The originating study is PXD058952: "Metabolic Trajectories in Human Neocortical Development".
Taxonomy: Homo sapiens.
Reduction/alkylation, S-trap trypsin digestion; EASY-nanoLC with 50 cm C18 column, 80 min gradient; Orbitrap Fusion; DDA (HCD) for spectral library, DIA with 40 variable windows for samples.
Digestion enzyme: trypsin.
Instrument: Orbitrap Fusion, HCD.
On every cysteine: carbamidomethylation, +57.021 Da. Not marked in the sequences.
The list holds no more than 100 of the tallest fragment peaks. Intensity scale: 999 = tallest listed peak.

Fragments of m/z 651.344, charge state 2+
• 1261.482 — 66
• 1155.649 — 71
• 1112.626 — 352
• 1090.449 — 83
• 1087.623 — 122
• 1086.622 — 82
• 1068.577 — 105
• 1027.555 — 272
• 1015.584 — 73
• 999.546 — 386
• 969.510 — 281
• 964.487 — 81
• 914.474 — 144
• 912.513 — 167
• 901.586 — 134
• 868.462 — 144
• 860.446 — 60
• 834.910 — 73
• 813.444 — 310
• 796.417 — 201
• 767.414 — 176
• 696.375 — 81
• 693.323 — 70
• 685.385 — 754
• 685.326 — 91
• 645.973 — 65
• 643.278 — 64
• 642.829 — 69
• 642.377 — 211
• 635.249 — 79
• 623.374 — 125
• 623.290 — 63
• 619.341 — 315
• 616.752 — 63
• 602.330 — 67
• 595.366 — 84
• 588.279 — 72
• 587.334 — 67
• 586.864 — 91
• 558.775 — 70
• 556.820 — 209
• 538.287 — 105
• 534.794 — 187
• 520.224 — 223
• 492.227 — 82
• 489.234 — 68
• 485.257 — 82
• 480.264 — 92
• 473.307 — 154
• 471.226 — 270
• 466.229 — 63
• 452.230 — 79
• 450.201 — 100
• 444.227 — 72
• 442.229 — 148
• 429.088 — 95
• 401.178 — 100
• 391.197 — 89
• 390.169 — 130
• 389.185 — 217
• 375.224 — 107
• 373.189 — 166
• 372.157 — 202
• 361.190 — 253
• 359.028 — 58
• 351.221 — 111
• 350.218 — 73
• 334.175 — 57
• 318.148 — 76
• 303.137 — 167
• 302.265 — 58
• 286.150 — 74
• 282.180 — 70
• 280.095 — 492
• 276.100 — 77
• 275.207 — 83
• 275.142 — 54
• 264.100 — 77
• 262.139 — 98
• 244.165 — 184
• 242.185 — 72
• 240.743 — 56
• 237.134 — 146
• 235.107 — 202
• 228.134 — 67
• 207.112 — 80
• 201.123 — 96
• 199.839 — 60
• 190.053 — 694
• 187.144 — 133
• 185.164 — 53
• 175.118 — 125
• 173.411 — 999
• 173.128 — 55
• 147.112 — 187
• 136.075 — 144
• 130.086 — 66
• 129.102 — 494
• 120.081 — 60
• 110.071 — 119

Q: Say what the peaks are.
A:
- y1, 147.112
- y2, 244.165
- y4, 473.307
- y6, 685.385
- y7, 813.444
- y8, 912.513
- y9, 999.546
- y10, 1112.626
- y10++, 556.820
- b1, 190.053
- b2, 303.137
- b3, 390.169
- b4, 489.234
- y1-H2O, 129.102
- y1-NH3, 130.086
- y7-NH3, 796.417
- b3-H2O, 372.157
- b4-H2O, 471.226
- a2, 275.142
- p-CH4SO++, 619.341
- p-NH3++, 642.829
- internal-PDTK, 442.229

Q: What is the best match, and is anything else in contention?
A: (+42.01)-M(+15.99)LSVQPDTKPK, probability 99%

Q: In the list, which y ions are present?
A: y1, y2, y4, y6, y7, y8, y9 and y10.

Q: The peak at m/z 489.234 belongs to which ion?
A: For m/z 489.234, the assignment is b4: the first 4 residues (MLSV), charge 1+.

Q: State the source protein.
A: LIM domain only protein 3 (LMO3, Q8TAP4), residues 1 to 11.